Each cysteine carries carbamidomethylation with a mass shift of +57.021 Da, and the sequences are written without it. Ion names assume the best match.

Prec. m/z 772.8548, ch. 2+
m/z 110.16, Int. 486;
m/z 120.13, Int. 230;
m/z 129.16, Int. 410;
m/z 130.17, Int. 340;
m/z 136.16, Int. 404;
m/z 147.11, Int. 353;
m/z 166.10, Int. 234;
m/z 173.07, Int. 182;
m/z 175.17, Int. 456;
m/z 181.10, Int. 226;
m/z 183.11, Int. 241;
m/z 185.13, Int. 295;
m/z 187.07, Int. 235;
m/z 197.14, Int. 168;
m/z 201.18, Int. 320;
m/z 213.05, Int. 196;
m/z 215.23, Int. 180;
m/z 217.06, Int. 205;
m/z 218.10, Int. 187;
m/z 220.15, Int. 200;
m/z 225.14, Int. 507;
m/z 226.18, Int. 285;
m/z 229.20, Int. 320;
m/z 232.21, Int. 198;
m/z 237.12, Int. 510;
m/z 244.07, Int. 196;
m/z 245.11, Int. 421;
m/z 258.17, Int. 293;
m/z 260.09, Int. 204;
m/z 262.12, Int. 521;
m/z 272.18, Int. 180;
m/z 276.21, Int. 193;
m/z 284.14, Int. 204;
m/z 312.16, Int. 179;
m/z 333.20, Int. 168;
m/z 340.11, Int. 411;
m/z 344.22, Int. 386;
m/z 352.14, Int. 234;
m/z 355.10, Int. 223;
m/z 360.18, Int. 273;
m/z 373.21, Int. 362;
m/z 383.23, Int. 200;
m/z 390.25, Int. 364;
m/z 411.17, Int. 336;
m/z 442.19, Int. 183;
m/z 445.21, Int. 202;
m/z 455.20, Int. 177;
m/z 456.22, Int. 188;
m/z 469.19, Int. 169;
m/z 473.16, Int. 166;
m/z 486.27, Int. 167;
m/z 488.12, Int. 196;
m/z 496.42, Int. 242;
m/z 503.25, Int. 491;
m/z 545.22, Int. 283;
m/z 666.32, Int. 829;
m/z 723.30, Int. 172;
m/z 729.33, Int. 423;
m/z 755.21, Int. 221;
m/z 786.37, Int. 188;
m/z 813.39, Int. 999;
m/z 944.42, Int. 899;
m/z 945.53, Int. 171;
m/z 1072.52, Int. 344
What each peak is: 120.13 F immonium; 136.16 Y immonium; 175.17 y1; 201.18 a2; 229.20 b2; 262.12 y2; 344.22 b3; 390.25 y3; 445.21 a4; 455.20 b4-H2O; 473.16 b4; 486.27 y4-NH3; 503.25 y4; 666.32 y5; 813.39 y6; 944.42 y7; 945.53 y7 iso1; 1072.52 y8
Likeliest peptide: IDDEQMFYLQSR
Conf.: high
PTMs: none | Monoisotopic mass: 1543.6977 Da | Precursor mass error: -1.7 ppm | Bond coverage: 10 of 11 | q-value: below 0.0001 | Stretches of unproven order: I1-D2

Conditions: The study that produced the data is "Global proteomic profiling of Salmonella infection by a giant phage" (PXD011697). This sample is of Salmonella phage SPN3US origin. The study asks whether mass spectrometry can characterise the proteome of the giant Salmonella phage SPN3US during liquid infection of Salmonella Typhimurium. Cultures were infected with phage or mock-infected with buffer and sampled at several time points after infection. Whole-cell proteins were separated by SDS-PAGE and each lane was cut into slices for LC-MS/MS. Conditions of this sample: material: cells; medium: M9CA medium with glucose. Enzyme: trypsin. Instrument | Orbitrap Fusion Lumos. Fragment m/z values are accurate only to about 0.5.